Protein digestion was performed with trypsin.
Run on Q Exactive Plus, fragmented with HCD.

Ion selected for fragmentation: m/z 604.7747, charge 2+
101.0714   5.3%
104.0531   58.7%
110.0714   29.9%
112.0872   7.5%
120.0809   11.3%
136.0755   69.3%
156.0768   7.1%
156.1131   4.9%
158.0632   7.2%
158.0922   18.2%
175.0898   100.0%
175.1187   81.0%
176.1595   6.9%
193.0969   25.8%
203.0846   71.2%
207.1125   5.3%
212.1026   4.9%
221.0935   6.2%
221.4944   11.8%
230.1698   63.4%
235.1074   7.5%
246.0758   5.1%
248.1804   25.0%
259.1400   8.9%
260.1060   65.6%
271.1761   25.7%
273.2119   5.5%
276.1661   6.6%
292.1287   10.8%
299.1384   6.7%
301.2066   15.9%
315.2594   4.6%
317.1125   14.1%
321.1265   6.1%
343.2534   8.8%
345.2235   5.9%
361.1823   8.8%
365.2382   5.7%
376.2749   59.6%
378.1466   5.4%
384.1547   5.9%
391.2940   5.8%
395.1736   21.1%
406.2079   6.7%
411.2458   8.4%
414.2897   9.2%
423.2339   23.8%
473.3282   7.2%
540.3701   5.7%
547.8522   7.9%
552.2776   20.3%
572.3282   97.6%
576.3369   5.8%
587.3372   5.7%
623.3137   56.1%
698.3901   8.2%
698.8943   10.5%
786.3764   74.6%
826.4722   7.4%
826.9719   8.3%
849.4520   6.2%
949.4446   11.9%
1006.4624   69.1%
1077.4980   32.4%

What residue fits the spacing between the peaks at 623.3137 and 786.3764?
A gap of 163.0627 fits tyrosine (Y), residue mass 163.0633.

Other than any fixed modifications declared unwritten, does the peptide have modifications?
No modifications to list.

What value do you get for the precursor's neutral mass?
Mass (neutral) 1207.535 Da, computed as (m/z − 1.00728) × 2.

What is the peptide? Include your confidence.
{"MAGYYAEFTR": 0.99}

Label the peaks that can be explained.
104.05 -> imm. M, 112.09 -> imm. R-NH3, 120.08 -> imm. F, 136.08 -> imm. Y, 158.09 -> y1-NH3, 175.09 -> a2, 175.12 -> y1, 193.10 -> internal GY-CO, 203.08 -> b2, 207.11 -> internal YA-CO, 221.09 -> internal GY, 235.11 -> internal YA, 259.14 -> y2-NH3, 260.11 -> b3, 276.17 -> y2, 292.13 -> internal AGY, 384.15 -> internal GYY, 406.21 -> y3-NH3, 423.23 -> y3, 552.28 -> y4, 623.31 -> y5, 786.38 -> y6, 949.44 -> y7, 1006.46 -> y8, 1077.50 -> y9

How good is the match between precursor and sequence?
We calculate m/z 604.7739, so the error is +1.4 ppm.

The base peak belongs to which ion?
At m/z 175.0898: a2, corresponding to the first 2 residues (MA), charge 1+, minus CO.

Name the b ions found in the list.
b2 and b3.